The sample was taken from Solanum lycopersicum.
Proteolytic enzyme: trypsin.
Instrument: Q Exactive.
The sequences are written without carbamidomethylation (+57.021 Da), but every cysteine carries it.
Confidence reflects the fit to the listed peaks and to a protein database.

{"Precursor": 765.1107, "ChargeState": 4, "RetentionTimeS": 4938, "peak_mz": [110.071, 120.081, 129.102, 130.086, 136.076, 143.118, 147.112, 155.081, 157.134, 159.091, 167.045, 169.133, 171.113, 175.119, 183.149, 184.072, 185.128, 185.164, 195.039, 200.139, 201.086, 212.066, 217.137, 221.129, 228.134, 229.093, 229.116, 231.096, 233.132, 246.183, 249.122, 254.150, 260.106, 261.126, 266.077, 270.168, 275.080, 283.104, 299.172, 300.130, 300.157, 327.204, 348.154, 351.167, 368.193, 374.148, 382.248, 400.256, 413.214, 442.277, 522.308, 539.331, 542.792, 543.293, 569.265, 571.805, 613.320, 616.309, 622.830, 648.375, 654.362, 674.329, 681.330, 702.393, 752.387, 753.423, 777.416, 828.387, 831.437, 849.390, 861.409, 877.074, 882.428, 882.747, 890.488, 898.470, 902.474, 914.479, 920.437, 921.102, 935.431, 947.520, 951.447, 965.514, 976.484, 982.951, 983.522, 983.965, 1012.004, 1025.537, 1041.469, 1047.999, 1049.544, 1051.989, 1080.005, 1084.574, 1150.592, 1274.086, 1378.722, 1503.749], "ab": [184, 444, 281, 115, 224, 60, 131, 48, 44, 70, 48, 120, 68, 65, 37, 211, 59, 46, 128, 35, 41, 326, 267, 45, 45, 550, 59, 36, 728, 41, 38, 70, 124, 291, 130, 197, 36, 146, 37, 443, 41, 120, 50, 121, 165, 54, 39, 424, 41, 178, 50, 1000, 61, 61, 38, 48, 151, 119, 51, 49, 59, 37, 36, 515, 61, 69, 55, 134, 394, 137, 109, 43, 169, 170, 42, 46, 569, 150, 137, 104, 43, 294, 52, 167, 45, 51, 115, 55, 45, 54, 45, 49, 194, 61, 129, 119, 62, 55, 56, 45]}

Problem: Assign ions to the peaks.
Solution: 147.11 -> y1, 246.18 -> y2, 400.26 -> y4, 648.38 -> y6, 777.42 -> y7, 890.49 -> y8, 947.52 -> y9, 1084.57 -> y10, 542.79 -> y10^2, 616.31 -> y11^2, 982.95 -> y17^2, 1080.01 -> y19^2, 849.39 -> y22^3, 229.09 -> b2, 300.13 -> b3, 413.21 -> b4, 129.10 -> y1-18, 130.09 -> y1-17, 1048.00 -> y19-64^2, 212.07 -> b2-17, 283.10 -> b3-17, 882.43 -> b8-17, 254.15 -> int. PGV, 299.17 -> int. NAI, 300.16 -> int. GLE, 374.15 -> int. VCN, 110.07 -> Imm-H, 120.08 -> Imm-F, 543.29 -> y10^2 iso1

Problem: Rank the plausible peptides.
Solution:
1. NNAIVCNIGHFDNEIDM[+15.9949]HGLETFPGVK | confident, 99%

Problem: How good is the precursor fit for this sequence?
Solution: m/z (calc) = 765.1103; error = +0.5 ppm.

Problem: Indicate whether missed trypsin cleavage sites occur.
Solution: No missed cleavages.

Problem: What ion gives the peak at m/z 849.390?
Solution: The peak at m/z 849.390 is assigned to y22^3, which represents the last 22 residues (CNIGHFDNEIDMHGLETFPGVK), charge 3+.

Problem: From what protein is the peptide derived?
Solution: Adenosylhomocysteinase (SAHH, Q9SWF5), residues 341 to 367 (other genes whose proteins hold it: 1).